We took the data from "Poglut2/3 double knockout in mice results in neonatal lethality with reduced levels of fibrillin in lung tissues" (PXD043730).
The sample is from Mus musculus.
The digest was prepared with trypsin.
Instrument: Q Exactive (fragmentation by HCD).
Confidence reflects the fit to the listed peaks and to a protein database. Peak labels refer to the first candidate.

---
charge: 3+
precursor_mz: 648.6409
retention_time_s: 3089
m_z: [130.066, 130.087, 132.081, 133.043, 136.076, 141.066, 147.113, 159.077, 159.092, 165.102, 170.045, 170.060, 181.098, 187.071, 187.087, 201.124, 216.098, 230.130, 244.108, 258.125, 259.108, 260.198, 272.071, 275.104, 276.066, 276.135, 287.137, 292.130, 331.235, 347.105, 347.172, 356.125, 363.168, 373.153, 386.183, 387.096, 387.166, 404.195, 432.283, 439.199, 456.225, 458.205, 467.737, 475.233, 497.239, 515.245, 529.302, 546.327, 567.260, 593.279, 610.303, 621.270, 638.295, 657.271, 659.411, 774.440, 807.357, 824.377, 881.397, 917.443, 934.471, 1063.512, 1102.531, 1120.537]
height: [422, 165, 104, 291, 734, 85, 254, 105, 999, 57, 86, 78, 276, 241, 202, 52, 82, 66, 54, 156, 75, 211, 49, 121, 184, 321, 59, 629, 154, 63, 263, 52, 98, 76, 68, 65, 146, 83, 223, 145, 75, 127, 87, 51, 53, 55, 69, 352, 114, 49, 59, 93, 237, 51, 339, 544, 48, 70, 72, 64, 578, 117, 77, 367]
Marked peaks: {"y1 +K": 147.113, "y2 +L": 260.198, "y3 +A": 331.235, "y4 +T": 432.283, "y5 +N": 546.327, "y6 +L": 659.411, "y7 +D": 774.440, "y8 +C(cam)": 934.471, "y8 2+": 467.737, "y9 +E": 1063.512, "y10 +G": 1120.537, "b2 +YQ": 292.130, "b3 +F": 439.199, "b4 +Q": 567.260, "b5 +A": 638.295, "b6 +W": 824.377, "b7 +G": 881.397, "y1-NH3": 130.087, "y5-NH3": 529.302, "y8-NH3": 917.443, "y10-H2O": 1102.531, "b2-NH3": 275.104, "b5-NH3": 621.270, "a5": 610.303, "int GE-CO": 159.077, "int GE": 187.071, "int NT": 216.098, "int AW-CO": 230.130, "int WG": 244.108, "int AW": 258.125, "int C(cam)D": 276.066, "int QF": 276.135, "int NTA": 287.137, "int GEC(cam)": 347.105, "int FQA": 347.172, "int WGE": 373.153, "int QAW": 386.183, "int QFQ": 404.195, "int QFQA": 475.233, "Imm-C(cam)": 133.043, "Imm-Y": 136.076, "Imm-W": 159.092}
Match: YQFQAWGEC(cam)DLNTALK
ID confidence: 99%
Modified residues: carbamidomethylation on C9; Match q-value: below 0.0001; Residues whose order the peaks leave open: Y1-Q2